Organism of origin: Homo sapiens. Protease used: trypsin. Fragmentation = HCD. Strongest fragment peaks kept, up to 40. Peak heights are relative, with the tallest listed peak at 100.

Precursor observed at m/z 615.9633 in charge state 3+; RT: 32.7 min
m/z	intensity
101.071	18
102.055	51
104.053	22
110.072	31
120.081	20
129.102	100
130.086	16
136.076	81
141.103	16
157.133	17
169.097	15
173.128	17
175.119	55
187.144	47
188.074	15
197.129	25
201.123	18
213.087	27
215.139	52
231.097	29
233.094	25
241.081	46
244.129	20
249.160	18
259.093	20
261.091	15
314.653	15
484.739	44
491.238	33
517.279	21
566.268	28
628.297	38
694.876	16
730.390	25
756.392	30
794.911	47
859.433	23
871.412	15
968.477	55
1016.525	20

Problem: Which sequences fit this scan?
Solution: EEEITLYPDKHGC[Carbamidomethyl]VR
P(correct): 0.99

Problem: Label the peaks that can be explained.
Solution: 102.06 is a1 | 110.07 is immonium H | 136.08 is immonium Y | 175.12 is y1 | 187.14 is internal IT-CO | 197.13 is internal IT-H2O | 213.09 is internal PD | 215.14 is internal IT | 231.10 is a2 | 241.08 is b2-H2O | 244.13 is internal DK | 259.09 is b2 | 314.65 is y5++ | 484.74 is y8++ | 491.24 is y4 | 566.27 is y9++ | 628.30 is y5 | 756.39 is y6 | 871.41 is y7 | 968.48 is y8

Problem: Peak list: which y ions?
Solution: y1, y4, y5, y6, y7, y8 and y9.

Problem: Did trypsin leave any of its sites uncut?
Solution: The enzyme failed to cut after K10, giving a count of 1.